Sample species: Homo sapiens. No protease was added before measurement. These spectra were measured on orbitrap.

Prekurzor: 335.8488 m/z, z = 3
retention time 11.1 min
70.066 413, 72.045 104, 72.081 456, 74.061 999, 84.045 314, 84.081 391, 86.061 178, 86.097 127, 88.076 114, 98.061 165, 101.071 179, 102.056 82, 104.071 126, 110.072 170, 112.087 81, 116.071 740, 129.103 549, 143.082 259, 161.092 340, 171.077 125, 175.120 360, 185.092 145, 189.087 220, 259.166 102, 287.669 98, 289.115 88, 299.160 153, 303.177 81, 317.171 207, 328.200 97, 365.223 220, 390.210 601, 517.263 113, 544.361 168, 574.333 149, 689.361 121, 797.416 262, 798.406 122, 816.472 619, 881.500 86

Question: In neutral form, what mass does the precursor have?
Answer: 1004.525 Da; that is (m/z − 1.00728) times 3.

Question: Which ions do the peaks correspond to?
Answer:
y1 +R 175.120
y2 +Q 303.177
y3 +S 390.210
y6 +EAV 689.361
b2 +TS 189.087
b5 +KEA 517.263
b2-H2O 171.077
a1 74.061
a2 161.092
V immonium 72.081
E-H2O immonium 84.045
K-NH3 immonium 84.081
Q immonium 101.071
E immonium 102.056
R-NH3 immonium 112.087

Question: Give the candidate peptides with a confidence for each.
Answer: TSKEAVSQR
Certainty: 0.99

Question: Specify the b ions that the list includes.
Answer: b2 and b5.

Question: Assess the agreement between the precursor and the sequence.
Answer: The expected m/z is 335.8490, making the error -0.5 ppm.

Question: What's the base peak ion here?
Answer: Ion: a1. m/z: 74.061. Corresponds to the first residue (T), charge 1+, minus CO.

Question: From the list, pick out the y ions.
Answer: y1, y2, y3 and y6.